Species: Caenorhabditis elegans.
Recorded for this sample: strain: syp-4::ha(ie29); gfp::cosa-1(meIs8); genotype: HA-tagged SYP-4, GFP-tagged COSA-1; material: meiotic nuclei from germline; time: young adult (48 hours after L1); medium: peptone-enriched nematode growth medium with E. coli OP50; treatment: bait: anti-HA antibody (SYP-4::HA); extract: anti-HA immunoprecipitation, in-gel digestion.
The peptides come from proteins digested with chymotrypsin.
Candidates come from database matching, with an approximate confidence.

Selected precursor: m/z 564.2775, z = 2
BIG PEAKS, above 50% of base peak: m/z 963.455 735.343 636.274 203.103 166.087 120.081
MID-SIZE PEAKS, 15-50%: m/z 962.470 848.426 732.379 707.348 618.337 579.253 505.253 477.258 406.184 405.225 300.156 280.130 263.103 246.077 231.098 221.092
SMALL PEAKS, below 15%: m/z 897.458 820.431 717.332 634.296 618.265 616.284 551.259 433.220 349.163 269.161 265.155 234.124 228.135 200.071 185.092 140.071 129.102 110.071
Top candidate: TEGGPHGVINF
Assignment confidence: 99%
Formula: C50H74N14O16 | Theoretical neutral mass: 1126.5407 Da | Matched intensity: 66% | Bonds covered: 6 of 10 | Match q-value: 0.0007 | Source protein: Alcohol dehydrogenase 1 (adh-1, Q17334) | Protein positions: 237-247 | Order not shown by the fragments: T1-E2, G3-H6
Assignments:
166.087,y1 +F
280.130,y2 +N
897.458,y9
231.098,b2 +TE
579.253,b6
636.274,b7 +G
735.343,b8 +V
848.426,b9 +I
962.470,b10 +N
263.103,y2-NH3
618.265,b7-H2O
717.332,b8-H2O
203.103,a2
551.259,a6
707.348,a8
820.431,a9
228.135,internal-IN
349.163,internal-GGPH
618.337,internal-PHGVIN
110.071,immonium H
120.081,immonium F